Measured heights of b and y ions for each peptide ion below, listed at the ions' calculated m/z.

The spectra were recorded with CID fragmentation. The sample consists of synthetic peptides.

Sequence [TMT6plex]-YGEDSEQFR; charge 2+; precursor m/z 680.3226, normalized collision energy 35
[
'322.187','2.00' [y2]
'393.234','10.00' [b1]
'450.255','31.01' [b2]
'579.298','21.00' [b3]
'666.321','95.02' [y5]
'694.325','100.00' [b4]
'781.348','25.00' [y6]
'910.390','34.01' [y7]
'967.412','18.99' [y8]
'1038.458','25.00' [b7]
'1185.526','16.00' [b8]
]

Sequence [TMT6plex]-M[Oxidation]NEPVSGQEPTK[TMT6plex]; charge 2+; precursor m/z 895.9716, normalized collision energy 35
[
'376.276','16.00' [y1]
'377.206','7.00' [b1]
'477.323','3.00' [y2]
'491.249','5.00' [b2]
'574.376','100.00' [y3]
'586.330','1.00' [y9 2+]
'620.291','43.99' [b3]
'703.419','13.00' [y4]
'717.344','1.00' [b4]
'816.412','17.00' [b5]
'831.477','7.00' [y5]
'888.499','21.00' [y6]
'903.444','2.00' [b6]
'960.466','4.00' [b7]
'975.531','31.01' [y7]
'1074.599','1.00' [y8]
'1088.524','12.00' [b8]
'1171.652','81.01' [y9]
'1217.567','54.00' [b9]
'1300.695','5.00' [y10]
'1414.738','10.00' [y11]
'1415.667','16.00' [b11]
]

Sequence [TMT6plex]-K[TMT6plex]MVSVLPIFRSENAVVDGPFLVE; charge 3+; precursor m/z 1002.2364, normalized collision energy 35
[
'452.788','2.82' [b4 2+]
'502.322','5.64' [b5 2+]
'558.864','11.27' [b6 2+]
'604.334','2.82' [y5]
'661.356','9.86' [y6]
'737.467','2.82' [b9 2+]
'776.383','7.04' [y7]
'815.518','7.04' [b10 2+]
'859.034','4.23' [b11 2+]
'875.451','11.27' [y8]
'896.467','2.82' [y16 2+]
'904.569','7.04' [b4]
'923.555','14.08' [b12 2+]
'944.994','7.04' [y17 2+]
'974.519','11.27' [y9]
'980.576','16.90' [b13 2+]
'1016.095','18.31' [b14 2+]
'1065.629','78.89' [b15 2+]
'1115.163','100.00' [b16 2+]
'1116.722','21.13' [b6]
'1172.677','85.90' [b17 2+]
'1201.188','35.21' [b18 2+]
'1323.248','28.16' [b20 2+]
'1375.674','2.82' [y13]
'1379.790','23.95' [b21 2+]
]